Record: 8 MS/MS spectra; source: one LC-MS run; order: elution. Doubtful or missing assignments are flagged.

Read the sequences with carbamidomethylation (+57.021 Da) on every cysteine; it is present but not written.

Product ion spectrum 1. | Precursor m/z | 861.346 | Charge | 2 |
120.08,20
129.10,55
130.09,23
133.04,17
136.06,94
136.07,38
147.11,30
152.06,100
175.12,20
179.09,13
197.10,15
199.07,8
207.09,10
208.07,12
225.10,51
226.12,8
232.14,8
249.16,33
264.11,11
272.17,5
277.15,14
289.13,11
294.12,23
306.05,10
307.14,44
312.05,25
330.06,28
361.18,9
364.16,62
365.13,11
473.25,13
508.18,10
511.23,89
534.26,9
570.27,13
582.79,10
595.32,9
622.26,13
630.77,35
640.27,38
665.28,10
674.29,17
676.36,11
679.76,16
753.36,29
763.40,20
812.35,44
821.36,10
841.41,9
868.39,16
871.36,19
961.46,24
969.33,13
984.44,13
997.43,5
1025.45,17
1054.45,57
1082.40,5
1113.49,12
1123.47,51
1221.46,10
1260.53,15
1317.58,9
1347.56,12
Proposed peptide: IYSHS[+79.9663]GEDIEFGCK - 0.99
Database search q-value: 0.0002
Species: Mus musculus
Ion assignments:
120.08,20 "imm. F"
129.10,55 "y_1-H2O"
130.09,23 "y_1-NH3"
133.04,17 "imm. C(cam)"
136.06,94 "?"
136.07,38 "imm. Y"
147.11,30 "y_1"
152.06,100 "?"
175.12,20 "?"
179.09,13 "?"
197.10,15 "internal SH-CO"
199.07,8 "?"
207.09,10 "internal SH-H2O"
208.07,12 "?"
225.10,51 "internal SH"
226.12,8 "?"
232.14,8 "?"
249.16,33 "a_2"
264.11,11 "?"
272.17,5 "?"
277.15,14 "b_2"
289.13,11 "y_2-H2O"
294.12,23 "?"
306.05,10 "?"
307.14,44 "y_2"
312.05,25 "?"
330.06,28 "?"
361.18,9 "?"
364.16,62 "y_3"
365.13,11 "internal FGC"
473.25,13 "?"
508.18,10 "?"
511.23,89 "y_4"
534.26,9 "?"
570.27,13 "b_5-H3PO4"
582.79,10 "?"
595.32,9 "?"
622.26,13 "y_5-H2O"
630.77,35 "y_11-H3PO4 2+"
640.27,38 "y_5"
665.28,10 "?"
674.29,17 "y_12-H3PO4 2+"
676.36,11 "?"
679.76,16 "?"
753.36,29 "y_6"
763.40,20 "?"
812.35,44 "?"
821.36,10 "?"
841.41,9 "?"
868.39,16 "y_7"
871.36,19 "b_8-H3PO4"
961.46,24 "?"
969.33,13 "b_8"
984.44,13 "b_9-H3PO4"
997.43,5 "y_8"
1025.45,17 "?"
1054.45,57 "y_9"
1082.40,5 "?"
1113.49,12 "b_10-H3PO4"
1123.47,51 "y_10-H3PO4"
1221.46,10 "?"
1260.53,15 "?"
1317.58,9 "b_12-H3PO4"
1347.56,12 "y_12-H3PO4"

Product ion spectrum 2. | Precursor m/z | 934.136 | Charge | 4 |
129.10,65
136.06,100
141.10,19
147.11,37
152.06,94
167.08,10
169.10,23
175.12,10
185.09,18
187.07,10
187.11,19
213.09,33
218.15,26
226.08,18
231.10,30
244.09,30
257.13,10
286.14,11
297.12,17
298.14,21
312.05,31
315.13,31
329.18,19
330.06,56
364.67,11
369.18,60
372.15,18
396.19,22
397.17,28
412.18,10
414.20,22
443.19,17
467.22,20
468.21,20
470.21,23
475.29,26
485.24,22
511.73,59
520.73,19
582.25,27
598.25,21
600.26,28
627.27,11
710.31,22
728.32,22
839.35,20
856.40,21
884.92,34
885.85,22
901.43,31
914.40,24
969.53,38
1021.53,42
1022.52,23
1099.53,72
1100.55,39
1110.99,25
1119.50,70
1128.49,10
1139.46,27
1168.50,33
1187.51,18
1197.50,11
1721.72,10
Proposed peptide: QADVADQQTTELPAENGETENQS[+79.9663]PAS[+79.9663]EEEKEAK - 0.80 or QADVADQQTTELPAENGET[+79.9663]ENQSPAS[+79.9663]EEEKEAK - 0.05
Species: Mus musculus
Ion assignments (first sequence):
129.10,65 "y_1-H2O"
136.06,100 "?"
141.10,19 "?"
147.11,37 "y_1"
152.06,94 "?"
167.08,10 "?"
169.10,23 "?"
175.12,10 "?"
185.09,18 "?"
187.07,10 "?"
187.11,19 "?"
213.09,33 "?"
218.15,26 "y_2"
226.08,18 "?"
231.10,30 "?"
244.09,30 "?"
257.13,10 "?"
286.14,11 "internal ADV"
297.12,17 "b_3-H2O"
298.14,21 "internal PAE"
312.05,31 "?"
315.13,31 "b_3"
329.18,19 "y_3-H2O"
330.06,56 "?"
364.67,11 "?"
369.18,60 "?"
372.15,18 "internal DQQ"
396.19,22 "b_4-H2O"
397.17,28 "b_4-NH3"
412.18,10 "internal PAEN"
414.20,22 "b_4"
443.19,17 "internal ADQQ"
467.22,20 "b_5-H2O"
468.21,20 "b_5-NH3"
470.21,23 "?"
475.29,26 "y_4"
485.24,22 "b_5"
511.73,59 "?"
520.73,19 "?"
582.25,27 "b_6-H2O"
598.25,21 "internal PAENGE"
600.26,28 "b_6"
627.27,11 "?"
710.31,22 "b_7-H2O"
728.32,22 "b_7"
839.35,20 "b_8-NH3"
856.40,21 "?"
884.92,34 "?"
885.85,22 "?"
901.43,31 "?"
914.40,24 "?"
969.53,38 "?"
1021.53,42 "?"
1022.52,23 "?"
1099.53,72 "y_10-H3PO4"
1100.55,39 "?"
1110.99,25 "?"
1119.50,70 "?"
1128.49,10 "?"
1139.46,27 "?"
1168.50,33 "?"
1187.51,18 "b_11"
1197.50,11 "y_10"
1721.72,10 "?"

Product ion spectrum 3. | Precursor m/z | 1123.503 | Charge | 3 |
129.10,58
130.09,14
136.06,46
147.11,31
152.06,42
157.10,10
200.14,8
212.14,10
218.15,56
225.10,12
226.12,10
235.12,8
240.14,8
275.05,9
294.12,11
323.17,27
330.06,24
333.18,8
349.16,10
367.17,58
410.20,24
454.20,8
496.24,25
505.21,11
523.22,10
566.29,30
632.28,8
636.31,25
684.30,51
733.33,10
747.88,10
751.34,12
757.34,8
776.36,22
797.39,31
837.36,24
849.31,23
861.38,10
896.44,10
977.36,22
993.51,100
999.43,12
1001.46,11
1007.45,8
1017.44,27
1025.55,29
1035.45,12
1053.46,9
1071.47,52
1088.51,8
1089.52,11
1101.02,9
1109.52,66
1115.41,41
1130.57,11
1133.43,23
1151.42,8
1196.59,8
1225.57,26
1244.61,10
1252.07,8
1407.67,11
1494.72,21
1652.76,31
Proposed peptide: TQHSS[+79.9663]LDQSSPPQSGVSASYNHPVLGMYDAK - 0.90 or TQHS[+79.9663]SLDQSSPPQSGVSASYNHPVLGMYDAK - 0.05
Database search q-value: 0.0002
Species: Mus musculus
Ion assignments (first sequence):
129.10,58 "y_1-H2O"
130.09,14 "y_1-NH3"
136.06,46 "?"
147.11,31 "y_1"
152.06,42 "?"
157.10,10 "internal GV"
200.14,8 "y_2-H2O"
212.14,10 "?"
218.15,56 "y_2"
225.10,12 "internal HS"
226.12,10 "internal PQ"
235.12,8 "internal HP"
240.14,8 "?"
275.05,9 "?"
294.12,11 "?"
323.17,27 "internal PPQ"
330.06,24 "?"
333.18,8 "y_3"
349.16,10 "b_3-H2O"
367.17,58 "b_3"
410.20,24 "internal SPPQ"
454.20,8 "b_4"
496.24,25 "y_4"
505.21,11 "?"
523.22,10 "b_5-H3PO4"
566.29,30 "internal PPQSGV"
632.28,8 "?"
636.31,25 "b_6-H3PO4"
684.30,51 "y_6"
733.33,10 "?"
747.88,10 "?"
751.34,12 "b_7-H3PO4"
757.34,8 "?"
776.36,22 "?"
797.39,31 "y_7"
837.36,24 "?"
849.31,23 "b_7"
861.38,10 "?"
896.44,10 "y_8"
977.36,22 "b_8"
993.51,100 "y_9"
999.43,12 "?"
1001.46,11 "?"
1007.45,8 "?"
1017.44,27 "?"
1025.55,29 "?"
1035.45,12 "?"
1053.46,9 "b_10-H3PO4"
1071.47,52 "?"
1088.51,8 "?"
1089.52,11 "?"
1101.02,9 "y_21-NH3 2+"
1109.52,66 "y_21 2+"
1115.41,41 "?"
1130.57,11 "y_10"
1133.43,23 "b_10-H2O"
1151.42,8 "b_10"
1196.59,8 "y_23 2+"
1225.57,26 "?"
1244.61,10 "y_11"
1252.07,8 "y_24-NH3 2+"
1407.67,11 "y_12"
1494.72,21 "y_13"
1652.76,31 "y_15"

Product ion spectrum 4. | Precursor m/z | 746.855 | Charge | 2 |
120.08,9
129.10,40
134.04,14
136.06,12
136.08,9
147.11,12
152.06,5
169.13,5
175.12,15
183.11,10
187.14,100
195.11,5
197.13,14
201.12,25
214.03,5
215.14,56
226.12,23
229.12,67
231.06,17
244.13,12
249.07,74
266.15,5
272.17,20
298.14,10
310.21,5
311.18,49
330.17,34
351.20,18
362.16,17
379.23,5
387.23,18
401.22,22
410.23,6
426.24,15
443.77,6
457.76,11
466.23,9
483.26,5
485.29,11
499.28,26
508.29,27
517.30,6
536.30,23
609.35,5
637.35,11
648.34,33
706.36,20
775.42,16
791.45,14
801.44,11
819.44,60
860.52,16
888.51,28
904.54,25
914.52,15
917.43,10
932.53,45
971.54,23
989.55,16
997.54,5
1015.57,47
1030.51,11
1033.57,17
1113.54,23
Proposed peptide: GPRPQTS[+79.9663]LLTLDD - 0.95
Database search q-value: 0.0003
Ion assignments:
120.08,9 "?"
129.10,40 "?"
134.04,14 "y_1"
136.06,12 "?"
136.08,9 "?"
147.11,12 "?"
152.06,5 "?"
169.13,5 "?"
175.12,15 "?"
183.11,10 "?"
187.14,100 "?"
195.11,5 "?"
197.13,14 "?"
201.12,25 "?"
214.03,5 "?"
215.14,56 "?"
226.12,23 "?"
229.12,67 "?"
231.06,17 "y_2-H2O"
244.13,12 "?"
249.07,74 "y_2"
266.15,5 "?"
272.17,20 "?"
298.14,10 "?"
310.21,5 "?"
311.18,49 "b_3"
330.17,34 "internal TLD"
351.20,18 "?"
362.16,17 "y_3"
379.23,5 "?"
387.23,18 "?"
401.22,22 "?"
410.23,6 "b_8-H3PO4 2+"
426.24,15 "?"
443.77,6 "?"
457.76,11 "?"
466.23,9 "?"
483.26,5 "?"
485.29,11 "?"
499.28,26 "?"
508.29,27 "?"
517.30,6 "b_10-H3PO4 2+"
536.30,23 "b_5"
609.35,5 "a_6"
637.35,11 "b_6"
648.34,33 "?"
706.36,20 "b_7-H3PO4"
775.42,16 "?"
791.45,14 "?"
801.44,11 "?"
819.44,60 "b_8-H3PO4"
860.52,16 "?"
888.51,28 "?"
904.54,25 "?"
914.52,15 "?"
917.43,10 "b_8"
932.53,45 "b_9-H3PO4"
971.54,23 "?"
989.55,16 "?"
997.54,5 "?"
1015.57,47 "?"
1030.51,11 "b_9"
1033.57,17 "b_10-H3PO4"
1113.54,23 "b_10-H2O"

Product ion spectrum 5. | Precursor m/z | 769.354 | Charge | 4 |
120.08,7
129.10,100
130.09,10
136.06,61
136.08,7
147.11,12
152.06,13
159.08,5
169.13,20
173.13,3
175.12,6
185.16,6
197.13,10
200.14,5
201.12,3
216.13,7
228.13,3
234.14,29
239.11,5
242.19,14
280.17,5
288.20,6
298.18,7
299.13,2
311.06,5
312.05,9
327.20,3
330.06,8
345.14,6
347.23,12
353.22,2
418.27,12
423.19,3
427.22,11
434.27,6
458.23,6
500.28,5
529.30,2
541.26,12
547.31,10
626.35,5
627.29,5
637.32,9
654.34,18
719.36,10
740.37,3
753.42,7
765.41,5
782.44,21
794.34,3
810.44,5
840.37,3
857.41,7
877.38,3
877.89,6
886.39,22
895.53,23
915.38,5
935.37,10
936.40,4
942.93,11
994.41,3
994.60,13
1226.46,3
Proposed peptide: IKPVTENLVLPSHTGFCQS[+79.9663]S[+79.9663]GDEALSK - 0.30 or IKPVTENLVLPS[+79.9663]HTGFCQS[+79.9663]SGDEALSK - 0.25 or IKPVTENLVLPS[+79.9663]HTGFCQSS[+79.9663]GDEALSK - 0.20 or IKPVTENLVLPSHT[+79.9663]GFCQS[+79.9663]SGDEALSK - 0.10
Ion assignments (first sequence):
120.08,7 "imm. F"
129.10,100 "y_1-H2O"
130.09,10 "y_1-NH3"
136.06,61 "?"
136.08,7 "?"
147.11,12 "y_1"
152.06,13 "?"
159.08,5 "?"
169.13,20 "?"
173.13,3 "?"
175.12,6 "?"
185.16,6 "?"
197.13,10 "?"
200.14,5 "?"
201.12,3 "y_4-NH3 2+"
216.13,7 "y_2-H2O"
228.13,3 "?"
234.14,29 "y_2"
239.11,5 "?"
242.19,14 "b_2"
280.17,5 "internal PVT-H2O"
288.20,6 "?"
298.18,7 "internal PVT"
299.13,2 "?"
311.06,5 "?"
312.05,9 "?"
327.20,3 "internal NLV"
330.06,8 "?"
345.14,6 "internal TEN"
347.23,12 "y_3"
353.22,2 "?"
418.27,12 "y_4"
423.19,3 "?"
427.22,11 "internal PVTE"
434.27,6 "?"
458.23,6 "internal TENL"
500.28,5 "?"
529.30,2 "y_5-H2O"
541.26,12 "internal PVTEN"
547.31,10 "y_5"
626.35,5 "?"
627.29,5 "internal PSHTGF"
637.32,9 "?"
654.34,18 "internal PVTENL"
719.36,10 "y_7"
740.37,3 "?"
753.42,7 "?"
765.41,5 "b_7-NH3"
782.44,21 "b_7"
794.34,3 "?"
810.44,5 "?"
840.37,3 "?"
857.41,7 "?"
877.38,3 "?"
877.89,6 "?"
886.39,22 "b_23 3+"
895.53,23 "b_8"
915.38,5 "?"
935.37,10 "y_17-H3PO4 2+"
936.40,4 "?"
942.93,11 "?"
994.41,3 "?"
994.60,13 "b_9"
1226.46,3 "?"

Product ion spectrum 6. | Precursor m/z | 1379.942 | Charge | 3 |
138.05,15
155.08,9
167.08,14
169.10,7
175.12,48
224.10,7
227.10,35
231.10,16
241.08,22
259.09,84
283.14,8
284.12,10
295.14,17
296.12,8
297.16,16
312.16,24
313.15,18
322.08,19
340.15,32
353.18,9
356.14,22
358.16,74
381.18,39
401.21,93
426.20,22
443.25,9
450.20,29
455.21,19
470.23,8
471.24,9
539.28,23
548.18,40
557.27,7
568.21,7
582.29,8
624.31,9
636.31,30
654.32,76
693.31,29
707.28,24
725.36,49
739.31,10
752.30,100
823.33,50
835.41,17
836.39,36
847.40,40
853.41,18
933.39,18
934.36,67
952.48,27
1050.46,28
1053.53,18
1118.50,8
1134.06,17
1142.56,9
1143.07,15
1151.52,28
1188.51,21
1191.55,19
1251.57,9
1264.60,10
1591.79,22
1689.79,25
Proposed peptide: EEVIPGS[+79.9663]PEPCPGQQAPGPEPSQPAQELTVQAPSS[+79.9663]PER - 0.90
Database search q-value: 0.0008
Species: Mus musculus
Ion assignments:
138.05,15 "?"
155.08,9 "internal PG"
167.08,14 "?"
169.10,7 "internal AP"
175.12,48 "y_1"
224.10,7 "?"
227.10,35 "internal PE"
231.10,16 "a_2"
241.08,22 "b_2-H2O"
259.09,84 "b_2"
283.14,8 "internal PGQ"
284.12,10 "internal GPE"
295.14,17 "internal PSQ-H2O"
296.12,8 "?"
297.16,16 "internal QAP"
312.16,24 "?"
313.15,18 "internal PSQ"
322.08,19 "internal PGS[+79.9663]"
340.15,32 "b_3-H2O"
353.18,9 "?"
356.14,22 "?"
358.16,74 "b_3"
381.18,39 "internal PGPE"
401.21,93 "y_3"
426.20,22 "internal PAQE"
443.25,9 "a_4"
450.20,29 "?"
455.21,19 "?"
470.23,8 "y_4-H3PO4"
471.24,9 "b_4"
539.28,23 "?"
548.18,40 "internal PGS[+79.9663]PE"
557.27,7 "y_5-H3PO4"
568.21,7 "y_4"
582.29,8 "?"
624.31,9 "?"
636.31,30 "?"
654.32,76 "y_6-H3PO4"
693.31,29 "?"
707.28,24 "?"
725.36,49 "y_7-H3PO4"
739.31,10 "?"
752.30,100 "y_6"
823.33,50 "y_7"
835.41,17 "?"
836.39,36 "y_15-H2O 2+"
847.40,40 "?"
853.41,18 "y_8-H3PO4"
933.39,18 "y_8-H2O"
934.36,67 "y_8-NH3"
952.48,27 "y_9-H3PO4"
1050.46,28 "y_9"
1053.53,18 "y_10-H3PO4"
1118.50,8 "?"
1134.06,17 "?"
1142.56,9 "y_22-H3PO4 2+"
1143.07,15 "y_22-H3PO4 2+ isotope"
1151.52,28 "y_10"
1188.51,21 "?"
1191.55,19 "y_22 2+"
1251.57,9 "?"
1264.60,10 "y_11"
1591.79,22 "y_15-H3PO4"
1689.79,25 "y_15"

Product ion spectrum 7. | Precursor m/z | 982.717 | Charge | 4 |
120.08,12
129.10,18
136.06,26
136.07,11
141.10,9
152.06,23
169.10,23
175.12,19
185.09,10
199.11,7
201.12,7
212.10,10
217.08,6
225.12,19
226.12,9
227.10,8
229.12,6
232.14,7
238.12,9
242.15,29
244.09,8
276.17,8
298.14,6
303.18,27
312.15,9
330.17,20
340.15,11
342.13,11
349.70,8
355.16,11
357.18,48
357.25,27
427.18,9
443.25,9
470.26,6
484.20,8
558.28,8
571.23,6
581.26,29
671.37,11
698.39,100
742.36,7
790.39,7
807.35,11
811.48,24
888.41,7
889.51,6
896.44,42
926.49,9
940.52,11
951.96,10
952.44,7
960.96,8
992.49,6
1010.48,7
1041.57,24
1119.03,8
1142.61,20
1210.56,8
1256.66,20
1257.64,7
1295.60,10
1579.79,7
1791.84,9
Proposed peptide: LQDISELLATGVGLS[+79.9663]DSEVEPDGEHNTTELPQAVAGR - 0.50 or LQDISELLATGVGLSDS[+79.9663]EVEPDGEHNTTELPQAVAGR - 0.40
Species: Mus musculus
Ion assignments (first sequence):
120.08,12 "?"
129.10,18 "?"
136.06,26 "?"
136.07,11 "?"
141.10,9 "?"
152.06,23 "?"
169.10,23 "?"
175.12,19 "y_1"
185.09,10 "?"
199.11,7 "internal EP-CO"
201.12,7 "internal IS"
212.10,10 "?"
217.08,6 "internal SE"
225.12,19 "b_2-NH3"
226.12,9 "internal PQ"
227.10,8 "internal EP"
229.12,6 "internal DI"
232.14,7 "y_2"
238.12,9 "?"
242.15,29 "b_2"
244.09,8 "internal QD"
276.17,8 "?"
298.14,6 "?"
303.18,27 "y_3"
312.15,9 "internal ISE-H2O"
330.17,20 "internal ISE"
340.15,11 "b_3-NH3"
342.13,11 "internal EPD"
349.70,8 "y_7 2+"
355.16,11 "?"
357.18,48 "b_3"
357.25,27 "?"
427.18,9 "?"
443.25,9 "internal ISEL"
470.26,6 "b_4"
484.20,8 "?"
558.28,8 "?"
571.23,6 "?"
581.26,29 "?"
671.37,11 "?"
698.39,100 "y_7"
742.36,7 "?"
790.39,7 "y_15 2+"
807.35,11 "?"
811.48,24 "y_8"
888.41,7 "?"
889.51,6 "?"
896.44,42 "y_17 2+"
926.49,9 "?"
940.52,11 "y_9"
951.96,10 "y_18-H2O 2+"
952.44,7 "y_18-NH3 2+"
960.96,8 "y_18 2+"
992.49,6 "?"
1010.48,7 "y_19 2+"
1041.57,24 "y_10"
1119.03,8 "?"
1142.61,20 "y_11"
1210.56,8 "y_23-H3PO4 2+"
1256.66,20 "y_12"
1257.64,7 "?"
1295.60,10 "y_25-H3PO4 2+"
1579.79,7 "y_15"
1791.84,9 "y_17"

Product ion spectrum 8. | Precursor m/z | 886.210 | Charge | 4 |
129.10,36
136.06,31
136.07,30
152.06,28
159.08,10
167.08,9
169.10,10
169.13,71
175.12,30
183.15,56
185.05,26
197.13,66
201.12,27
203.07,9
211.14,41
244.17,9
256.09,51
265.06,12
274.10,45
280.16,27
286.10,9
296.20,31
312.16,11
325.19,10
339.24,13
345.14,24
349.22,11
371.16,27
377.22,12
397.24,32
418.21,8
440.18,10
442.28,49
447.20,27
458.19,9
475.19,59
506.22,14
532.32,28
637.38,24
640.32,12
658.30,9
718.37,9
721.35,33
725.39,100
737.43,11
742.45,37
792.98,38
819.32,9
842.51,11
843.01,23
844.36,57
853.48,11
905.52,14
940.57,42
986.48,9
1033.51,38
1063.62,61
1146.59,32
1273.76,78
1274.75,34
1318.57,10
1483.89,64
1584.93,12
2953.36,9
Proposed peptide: DSAAPS[+79.9663]PIPASDSLSADPVVTPLPLPLKPGEPGLR - 0.75 or DSAAPSPIPASDSLS[+79.9663]ADPVVTPLPLPLKPGEPGLR - 0.05 or DSAAPSPIPASDS[+79.9663]LSADPVVTPLPLPLKPGEPGLR - 0.05
Species: Mus musculus
Ion assignments (first sequence):
129.10,36 "?"
136.06,31 "?"
136.07,30 "?"
152.06,28 "?"
159.08,10 "internal SA"
167.08,9 "?"
169.10,10 "internal AP"
169.13,71 "internal PV-CO"
175.12,30 "y_1"
183.15,56 "internal PI-CO"
185.05,26 "b_2-H2O"
197.13,66 "internal PV"
201.12,27 "internal SL"
203.07,9 "b_2"
211.14,41 "internal PI"
244.17,9 "?"
256.09,51 "b_3-H2O"
265.06,12 "internal PS[+79.9663]"
274.10,45 "b_3"
280.16,27 "?"
286.10,9 "?"
296.20,31 "internal PVV"
312.16,11 "internal DPV"
325.19,10 "?"
339.24,13 "internal PLK"
345.14,24 "b_4"
349.22,11 "?"
371.16,27 "internal PASD"
377.22,12 "?"
397.24,32 "internal PVVT"
418.21,8 "?"
440.18,10 "?"
442.28,49 "y_4"
447.20,27 "?"
458.19,9 "internal PASDS"
475.19,59 "internal PS[+79.9663]PI"
506.22,14 "?"
532.32,28 "y_10 2+"
637.38,24 "y_12 2+"
640.32,12 "?"
658.30,9 "?"
718.37,9 "?"
721.35,33 "b_8-H3PO4"
725.39,100 "y_7"
737.43,11 "?"
742.45,37 "y_14 2+"
792.98,38 "y_15 2+"
819.32,9 "b_8"
842.51,11 "y_16 2+"
843.01,23 "?"
844.36,57 "?"
853.48,11 "y_8"
905.52,14 "?"
940.57,42 "y_18 2+"
986.48,9 "?"
1033.51,38 "?"
1063.62,61 "y_10"
1146.59,32 "?"
1273.76,78 "y_12"
1274.75,34 "?"
1318.57,10 "?"
1483.89,64 "y_14"
1584.93,12 "y_15"
2953.36,9 "?"

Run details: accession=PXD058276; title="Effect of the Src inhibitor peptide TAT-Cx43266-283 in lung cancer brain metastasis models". In terms of species, the sample is from Mus musculus. Recorded for this sample: extract: phosphopeptides (titanium dioxide enrichment). The digesting enzyme was trypsin. Data were collected on Q Exactive.